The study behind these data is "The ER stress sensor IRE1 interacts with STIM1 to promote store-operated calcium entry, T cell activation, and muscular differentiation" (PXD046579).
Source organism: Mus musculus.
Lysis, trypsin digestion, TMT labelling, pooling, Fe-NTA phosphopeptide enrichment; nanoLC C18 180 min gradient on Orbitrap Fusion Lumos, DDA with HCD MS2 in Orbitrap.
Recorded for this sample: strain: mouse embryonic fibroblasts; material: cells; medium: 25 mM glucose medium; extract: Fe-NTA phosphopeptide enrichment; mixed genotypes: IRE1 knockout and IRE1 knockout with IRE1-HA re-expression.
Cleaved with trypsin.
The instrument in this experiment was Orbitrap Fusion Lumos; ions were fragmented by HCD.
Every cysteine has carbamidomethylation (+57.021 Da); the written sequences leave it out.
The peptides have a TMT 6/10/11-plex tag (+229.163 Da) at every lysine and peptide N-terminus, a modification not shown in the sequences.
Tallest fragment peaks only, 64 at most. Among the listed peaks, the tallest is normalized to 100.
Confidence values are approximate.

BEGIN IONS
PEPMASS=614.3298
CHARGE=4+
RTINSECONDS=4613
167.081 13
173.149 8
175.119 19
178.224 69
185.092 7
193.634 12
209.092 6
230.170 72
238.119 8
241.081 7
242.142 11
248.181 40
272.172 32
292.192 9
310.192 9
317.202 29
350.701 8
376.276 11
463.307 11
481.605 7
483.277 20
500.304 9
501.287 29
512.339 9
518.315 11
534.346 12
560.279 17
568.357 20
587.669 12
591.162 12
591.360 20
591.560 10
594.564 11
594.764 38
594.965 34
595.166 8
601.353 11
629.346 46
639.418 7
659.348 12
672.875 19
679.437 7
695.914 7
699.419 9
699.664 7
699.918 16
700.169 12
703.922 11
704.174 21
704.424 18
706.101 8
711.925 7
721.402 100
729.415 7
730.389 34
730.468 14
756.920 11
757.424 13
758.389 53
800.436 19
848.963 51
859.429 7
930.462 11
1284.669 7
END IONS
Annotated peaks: 175.119 y1 +R | 560.279 y5 | 659.348 y6 +V | 730.389 y7 +A | 859.429 y8 +E | 930.462 y9 +A | 672.875 y11++ +GK | 721.402 y12++ +P | 756.920 y13++ +A | 800.436 y14++ +S | 848.963 y15++ +P | 317.202 b1 +S | 501.287 b3 +PS | 629.346 b4 +Q | 758.389 b5 +E | 483.277 b3-H2O | 601.353 a4 | 512.339 internal-PGK | 230.170 cleaved tag | 757.424 y13++ isotope
Best candidate: SPSQEPSAPGKAEAVGEQAR
P(correct): 99%
Chemical formula: C98[13C]8H174N28[15N]2O36; Precursor mass error: -0.6 ppm; Share of listed intensity explained: 48%; Order not fixed by the main ion series: P2-S3, G10-K11, G16-A19